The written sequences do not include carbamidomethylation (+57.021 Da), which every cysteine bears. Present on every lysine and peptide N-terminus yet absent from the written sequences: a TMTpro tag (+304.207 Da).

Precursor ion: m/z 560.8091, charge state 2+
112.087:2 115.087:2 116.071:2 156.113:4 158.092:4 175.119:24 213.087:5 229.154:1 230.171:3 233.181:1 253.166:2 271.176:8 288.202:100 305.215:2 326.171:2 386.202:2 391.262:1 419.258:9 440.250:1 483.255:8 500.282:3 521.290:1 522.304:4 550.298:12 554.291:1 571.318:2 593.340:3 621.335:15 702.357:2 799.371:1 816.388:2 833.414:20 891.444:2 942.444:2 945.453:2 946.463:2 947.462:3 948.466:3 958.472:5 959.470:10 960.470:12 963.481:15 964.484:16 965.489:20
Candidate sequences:
- NMAPDLR: 99%
Modified residues: only the fixed ones
Precursor mass error: +0.5 ppm
Backbone bonds with an ion: 5 of 6
Protein: Alpha-adducin (ADD1, P35611)
Protein's organism: Homo sapiens
Neutral mass: 1119.604 Da
Order not fixed by the main ion series: P4-D5
Ions assigned: 288.202 y2; 175.119 y1; 833.414 b5; 621.335 b3; 550.298 b2; 419.258 b1; 271.176 y2-NH3; 483.255 y4-NH3; 213.087 int. PD; 158.092 y1-NH3; 522.304 a2; 593.340 a3; 500.282 y4; 305.215 whole tag; 702.357 y6; 326.171 int. PDL; 816.388 b5-NH3; 112.087 Imm-R-NH3; 571.318 y5; 386.202 y3-NH3; 554.291 y5-NH3; 391.262 a1

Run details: The sample was prepared from Homo sapiens. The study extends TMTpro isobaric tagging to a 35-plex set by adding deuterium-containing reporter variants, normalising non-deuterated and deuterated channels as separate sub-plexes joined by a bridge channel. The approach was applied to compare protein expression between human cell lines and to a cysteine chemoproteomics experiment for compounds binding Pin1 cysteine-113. Sample conditions: material: cells. The protein sample was treated with trypsin for digestion. Fragmentation was carried out by HCD.